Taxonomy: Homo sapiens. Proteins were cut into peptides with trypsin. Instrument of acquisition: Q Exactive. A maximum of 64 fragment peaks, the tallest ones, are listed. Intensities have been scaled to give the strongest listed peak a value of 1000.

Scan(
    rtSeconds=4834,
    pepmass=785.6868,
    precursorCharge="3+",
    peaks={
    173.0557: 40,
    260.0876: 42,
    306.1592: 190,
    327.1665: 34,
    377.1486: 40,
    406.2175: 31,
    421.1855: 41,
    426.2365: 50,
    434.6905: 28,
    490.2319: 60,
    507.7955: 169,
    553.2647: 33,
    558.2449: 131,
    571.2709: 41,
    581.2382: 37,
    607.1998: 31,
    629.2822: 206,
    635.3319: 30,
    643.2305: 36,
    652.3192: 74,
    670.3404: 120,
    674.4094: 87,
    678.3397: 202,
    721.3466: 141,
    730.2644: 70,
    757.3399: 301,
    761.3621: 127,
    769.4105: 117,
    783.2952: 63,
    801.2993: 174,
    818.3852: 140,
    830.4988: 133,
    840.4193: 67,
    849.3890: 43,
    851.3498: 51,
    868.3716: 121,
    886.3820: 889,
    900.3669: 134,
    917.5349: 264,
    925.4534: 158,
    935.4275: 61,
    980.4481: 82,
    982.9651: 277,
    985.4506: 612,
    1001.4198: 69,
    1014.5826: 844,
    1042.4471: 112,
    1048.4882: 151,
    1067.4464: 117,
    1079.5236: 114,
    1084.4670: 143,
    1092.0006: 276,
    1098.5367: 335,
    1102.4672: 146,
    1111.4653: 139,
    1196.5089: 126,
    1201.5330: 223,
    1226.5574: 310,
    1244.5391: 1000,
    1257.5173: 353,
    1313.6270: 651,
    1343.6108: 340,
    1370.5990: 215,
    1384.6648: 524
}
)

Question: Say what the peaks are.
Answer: 173.06 (b1); 260.09 (b2); 306.16 (y2); 421.19 (y3); 434.69 (y7-H2O++); 558.24 (y4); 607.20 (b5); 629.28 (y5); 757.34 (y6); 761.36 (y13++); 818.39 (y14++); 868.37 (y7-H2O); 886.38 (y7); 925.45 (y16++); 982.97 (y17++); 985.45 (y8); 1048.49 (y18++); 1092.00 (y19++); 1098.54 (y9); 1257.52 (b11); 1313.63 (y11); 1370.60 (b12); 1384.66 (y12)

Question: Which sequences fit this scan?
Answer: [Carbamyl]-ESMDTINHASQLVEQAHDMR
Chance of being right: 85%

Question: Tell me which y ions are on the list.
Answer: y2, y3, y4, y5, y6, y7, y8, y9, y11, y12, y13, y14, y16, y17, y18 and y19.

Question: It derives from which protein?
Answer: Laminin subunit alpha-4 (LAMA4, Q16363), residues 373 to 392.

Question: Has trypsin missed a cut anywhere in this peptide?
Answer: There are none.